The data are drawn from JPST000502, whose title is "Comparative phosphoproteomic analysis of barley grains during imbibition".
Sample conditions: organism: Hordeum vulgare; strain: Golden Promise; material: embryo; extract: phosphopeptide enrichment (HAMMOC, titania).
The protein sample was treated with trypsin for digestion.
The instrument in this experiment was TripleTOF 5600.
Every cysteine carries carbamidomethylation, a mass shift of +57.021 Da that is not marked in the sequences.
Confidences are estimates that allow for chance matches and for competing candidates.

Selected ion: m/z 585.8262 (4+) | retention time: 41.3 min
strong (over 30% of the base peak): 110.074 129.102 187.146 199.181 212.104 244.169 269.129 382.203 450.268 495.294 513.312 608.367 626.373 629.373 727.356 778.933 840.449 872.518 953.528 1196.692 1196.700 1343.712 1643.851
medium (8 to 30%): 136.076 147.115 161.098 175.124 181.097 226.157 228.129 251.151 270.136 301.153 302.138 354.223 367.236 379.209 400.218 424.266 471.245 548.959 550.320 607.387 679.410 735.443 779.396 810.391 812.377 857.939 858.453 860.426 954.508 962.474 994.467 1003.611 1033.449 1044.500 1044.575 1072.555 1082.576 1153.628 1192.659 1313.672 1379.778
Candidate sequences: {"LLGGATIASGGVM[+15.9949]PNIHQHLLPK": "very high"}
Elemental formula: C104H174N30O29S
Calculated mass: 2339.2784 Da
Precursor error: -1.1 ppm
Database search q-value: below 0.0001
What each peak is: 110.07 -> imm H, 129.10 -> y1-18, 147.12 -> y1, 199.18 -> a2, 226.16 -> y2-18, 244.17 -> y2, 301.15 -> int SGGV, 379.21 -> int IHQ, 495.29 -> b6-18, 513.31 -> b6, 550.32 -> y9(2+), 607.39 -> y5, 608.37 -> b7-18, 679.41 -> b8-18, 735.44 -> y6, 778.93 -> y14(2+), 858.45 -> b18-18(2+), 872.52 -> y7, 1196.69 -> y10, 1343.71 -> y11, 1643.85 -> y15